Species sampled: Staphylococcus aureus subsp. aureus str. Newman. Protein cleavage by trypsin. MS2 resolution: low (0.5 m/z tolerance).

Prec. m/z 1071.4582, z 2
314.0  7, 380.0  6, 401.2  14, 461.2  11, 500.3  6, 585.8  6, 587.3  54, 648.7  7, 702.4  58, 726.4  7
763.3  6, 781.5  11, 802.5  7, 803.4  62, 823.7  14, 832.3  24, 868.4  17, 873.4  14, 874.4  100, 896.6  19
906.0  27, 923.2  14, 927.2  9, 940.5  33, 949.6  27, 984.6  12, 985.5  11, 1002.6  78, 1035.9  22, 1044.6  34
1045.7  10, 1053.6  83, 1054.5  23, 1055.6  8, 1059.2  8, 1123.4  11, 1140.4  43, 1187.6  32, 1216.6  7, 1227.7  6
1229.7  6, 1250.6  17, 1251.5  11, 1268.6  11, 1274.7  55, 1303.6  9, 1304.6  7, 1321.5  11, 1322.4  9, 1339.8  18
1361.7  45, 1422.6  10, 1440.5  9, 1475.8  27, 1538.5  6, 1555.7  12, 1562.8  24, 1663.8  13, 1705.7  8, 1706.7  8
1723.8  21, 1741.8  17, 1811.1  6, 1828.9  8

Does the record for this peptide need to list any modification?
Affirmative: a heavy SILAC label on R20.

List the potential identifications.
{"DESFTSNSSNAQATDSVSER(+10.01)": 0.99}

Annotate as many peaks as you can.
874.4 → y8
1002.6 → y9
803.4 → y7
702.4 → y6
1274.7 → y12
587.3 → y5
1361.7 → y13
1140.4 → b11
940.5 → y18-H2O^2+
1187.6 → y11
906.0 → y17^2+
949.6 → y18^2+
1475.8 → y14
832.3 → y16^2+
1562.8 → y15
1723.8 → b17-H2O
868.4 → b8
1741.8 → b17
1250.6 → b12-H2O
823.7 → y16-H2O^2+
401.2 → y3
1663.8 → y16
1555.7 → b15
984.6 → y9-H2O
1321.5 → b13-H2O
461.2 → b4-H2O
1268.6 → b12
1123.4 → b11-NH3
781.5 → b7
1251.5 → b12-H2O iso1
1422.6 → b14-H2O
1322.4 → b13-H2O iso1
1828.9 → b18
1811.1 → y17
500.3 → y4
763.3 → b7-H2O

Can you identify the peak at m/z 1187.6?
The ion observed at m/z 1187.6 is y11. It represents the last 11 residues (NAQATDSVSER), charge 1+.

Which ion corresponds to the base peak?
m/z 874.4 is y8: the last 8 residues (ATDSVSER), charge 1+.

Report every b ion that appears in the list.
b7, b8, b11, b12, b15, b17 and b18.

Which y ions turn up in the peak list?
y3, y4, y5, y6, y7, y8, y9, y11, y12, y13, y14, y15, y16, y17 and y18.